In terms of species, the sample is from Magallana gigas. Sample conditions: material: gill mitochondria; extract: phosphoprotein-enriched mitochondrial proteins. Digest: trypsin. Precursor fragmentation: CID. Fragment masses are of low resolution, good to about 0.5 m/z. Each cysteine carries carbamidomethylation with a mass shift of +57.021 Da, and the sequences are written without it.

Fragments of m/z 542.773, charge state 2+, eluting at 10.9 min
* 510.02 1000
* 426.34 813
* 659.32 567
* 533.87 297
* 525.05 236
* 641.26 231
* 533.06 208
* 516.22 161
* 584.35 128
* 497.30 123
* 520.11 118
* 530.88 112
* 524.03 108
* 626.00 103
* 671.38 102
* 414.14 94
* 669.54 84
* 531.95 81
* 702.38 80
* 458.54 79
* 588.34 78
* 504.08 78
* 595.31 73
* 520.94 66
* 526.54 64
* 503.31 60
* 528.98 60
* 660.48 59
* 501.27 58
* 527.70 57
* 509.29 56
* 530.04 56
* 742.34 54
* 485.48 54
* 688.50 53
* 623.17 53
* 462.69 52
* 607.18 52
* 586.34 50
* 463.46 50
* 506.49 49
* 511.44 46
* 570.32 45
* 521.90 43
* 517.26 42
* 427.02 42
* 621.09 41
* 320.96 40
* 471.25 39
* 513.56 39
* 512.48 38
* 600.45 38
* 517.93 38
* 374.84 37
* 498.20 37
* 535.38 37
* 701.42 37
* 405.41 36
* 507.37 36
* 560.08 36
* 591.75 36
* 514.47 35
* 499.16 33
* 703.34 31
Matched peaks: 426.34 (y4) | 497.30 (y5) | 584.35 (y6) | 671.38 (y7) | 414.14 (b5) | 501.27 (b6) | 588.34 (b7) | 659.32 (b8) | 570.32 (b7-H2O) | 641.26 (b8-H2O) | 533.87 (p-H2O(2+)) | 498.20 (y5 iso1) | 660.48 (b8 iso1)
Peptide call: AEAAASSAPPGR [99%]
Mods: none | Monoisotopic mass: 1083.5309 Da | Cleavages seen: 4 of 11 | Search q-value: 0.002 | Neutral mass: 1083.531 Da